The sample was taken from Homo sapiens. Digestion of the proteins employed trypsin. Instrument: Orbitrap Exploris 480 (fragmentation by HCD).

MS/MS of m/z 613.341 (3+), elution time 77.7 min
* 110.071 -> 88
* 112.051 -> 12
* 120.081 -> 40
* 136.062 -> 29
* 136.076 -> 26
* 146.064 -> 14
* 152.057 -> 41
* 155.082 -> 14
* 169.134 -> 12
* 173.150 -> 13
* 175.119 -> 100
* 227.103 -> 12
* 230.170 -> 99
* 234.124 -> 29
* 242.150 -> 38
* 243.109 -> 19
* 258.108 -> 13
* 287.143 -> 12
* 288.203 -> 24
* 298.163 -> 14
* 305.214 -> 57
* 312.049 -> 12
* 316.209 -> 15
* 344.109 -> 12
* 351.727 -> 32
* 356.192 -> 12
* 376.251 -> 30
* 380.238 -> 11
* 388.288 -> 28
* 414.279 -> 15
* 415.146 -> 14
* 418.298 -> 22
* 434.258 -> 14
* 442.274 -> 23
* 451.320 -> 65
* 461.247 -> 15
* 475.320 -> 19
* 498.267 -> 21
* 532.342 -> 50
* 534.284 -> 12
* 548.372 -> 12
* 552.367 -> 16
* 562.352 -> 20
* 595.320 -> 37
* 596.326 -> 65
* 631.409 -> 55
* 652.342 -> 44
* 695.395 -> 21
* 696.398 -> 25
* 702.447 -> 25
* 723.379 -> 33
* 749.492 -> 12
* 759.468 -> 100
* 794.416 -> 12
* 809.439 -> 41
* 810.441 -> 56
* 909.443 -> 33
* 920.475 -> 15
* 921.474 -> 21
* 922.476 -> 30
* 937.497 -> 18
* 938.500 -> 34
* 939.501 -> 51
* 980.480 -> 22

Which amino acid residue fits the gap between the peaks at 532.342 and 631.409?
Measured gap 99.067 versus residue mass 99.068: a match to valine (V).

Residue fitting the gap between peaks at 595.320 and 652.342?
Peak-to-peak difference 57.022; matches glycine (G), residue mass 57.021.

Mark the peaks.
175.119,y(1)
498.267,y(4)
595.320,y(5)
298.163,y(5)^2+
652.342,y(6)
723.379,y(7)
909.443,y(9)
980.480,y(10)
376.251,b(1)
475.320,b(2)
532.342,b(3)
631.409,b(4)
702.447,b(5)
759.468,b(6)
258.108,AGE internal
305.214,whole tag

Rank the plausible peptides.
(+304.21)-AVGVAGVAGEAGPPPER
Certainty: 99%